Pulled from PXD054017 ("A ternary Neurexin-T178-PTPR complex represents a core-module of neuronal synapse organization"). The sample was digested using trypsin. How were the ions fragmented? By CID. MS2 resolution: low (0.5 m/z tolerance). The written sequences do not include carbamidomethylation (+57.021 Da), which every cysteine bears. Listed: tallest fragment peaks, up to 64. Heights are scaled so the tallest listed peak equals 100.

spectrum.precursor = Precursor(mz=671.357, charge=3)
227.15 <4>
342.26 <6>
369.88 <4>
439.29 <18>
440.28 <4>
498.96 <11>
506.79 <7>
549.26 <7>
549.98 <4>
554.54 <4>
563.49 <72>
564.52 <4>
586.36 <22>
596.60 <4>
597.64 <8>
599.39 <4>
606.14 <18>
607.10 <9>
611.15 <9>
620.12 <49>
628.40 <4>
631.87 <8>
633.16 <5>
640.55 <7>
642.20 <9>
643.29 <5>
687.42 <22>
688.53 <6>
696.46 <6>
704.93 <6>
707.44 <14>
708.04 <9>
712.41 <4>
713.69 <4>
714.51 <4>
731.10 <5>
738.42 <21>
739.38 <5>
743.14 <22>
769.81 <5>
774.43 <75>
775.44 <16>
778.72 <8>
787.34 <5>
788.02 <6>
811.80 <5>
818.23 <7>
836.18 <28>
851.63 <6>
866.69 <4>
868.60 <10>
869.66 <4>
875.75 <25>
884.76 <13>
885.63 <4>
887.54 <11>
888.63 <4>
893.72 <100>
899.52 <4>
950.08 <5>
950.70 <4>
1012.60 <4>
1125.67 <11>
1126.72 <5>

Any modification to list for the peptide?
No modification to report.

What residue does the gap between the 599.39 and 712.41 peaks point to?
The spacing comes out at 113.02. That corresponds to leucine or isoleucine (L/I), residue mass 113.08.

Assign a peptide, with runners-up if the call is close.
  LLDWALRQEISTFYTR 99%

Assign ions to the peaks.
y14²⁺ 893.72
y6 774.43
b9²⁺ 563.49
b10²⁺ 620.12
y13²⁺ 836.18
y12²⁺ 743.14
y4 586.36
y5 687.42
y3 439.29
y6 iso1 775.44
y11²⁺ 707.44
b9 1125.67
y7 887.54
b8²⁺ 498.96
b7 868.60
b10-H2O²⁺ 611.15
b3 342.26
b7-NH3 851.63
y5 iso1 688.53
b9 iso1 1126.72
y15²⁺ 950.08
b2 227.15
y7 iso1 888.63
b7 iso1 869.66
b5 599.39
b6 712.41
y3 iso1 440.28

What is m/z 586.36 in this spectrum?
The ion at m/z 586.36 is y4, corresponding to the last 4 residues (FYTR), charge 1+.